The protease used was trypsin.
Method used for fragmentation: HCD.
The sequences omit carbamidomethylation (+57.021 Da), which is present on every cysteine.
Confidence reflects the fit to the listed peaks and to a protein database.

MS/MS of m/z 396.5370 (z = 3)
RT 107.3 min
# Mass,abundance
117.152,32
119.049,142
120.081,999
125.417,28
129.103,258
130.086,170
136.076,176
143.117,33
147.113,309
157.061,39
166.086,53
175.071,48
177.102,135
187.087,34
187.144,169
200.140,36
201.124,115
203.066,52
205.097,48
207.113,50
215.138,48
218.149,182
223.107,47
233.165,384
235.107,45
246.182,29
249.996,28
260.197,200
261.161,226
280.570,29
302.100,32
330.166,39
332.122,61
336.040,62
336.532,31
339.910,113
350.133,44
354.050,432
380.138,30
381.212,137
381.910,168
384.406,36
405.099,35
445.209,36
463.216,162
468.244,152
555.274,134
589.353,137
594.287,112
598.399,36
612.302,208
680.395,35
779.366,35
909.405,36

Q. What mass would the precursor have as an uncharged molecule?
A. Mass (neutral) 1186.589 Da, computed as (m/z − 1.00728) × 3.

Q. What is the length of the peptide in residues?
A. Peptide length = 11 residues.

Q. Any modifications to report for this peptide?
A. Negative.

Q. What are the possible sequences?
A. LFSDLGSSYAK
Est. probability: 0.99
Could also be: n/a

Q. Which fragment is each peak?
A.
120.081	immonium F
129.103	y1-H2O
130.086	y1-NH3
136.076	immonium Y
147.113	y1
157.061	int SS-H2O
175.071	int SS
200.140	y2-H2O
201.124	y2-NH3
203.066	int SD
207.113	int FS-CO
218.149	y2
233.165	a2
235.107	int FS
261.161	b2
332.122	int FSD-H2O
350.133	int FSD
381.212	y3
445.209	b4-H2O
463.216	b4
468.244	y4
555.274	y5
594.287	y6-H2O
612.302	y6

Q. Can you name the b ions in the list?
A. b2 and b4.

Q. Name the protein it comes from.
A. Protein FAM3D (FAM3D, Q96BQ1), residues 161 to 171.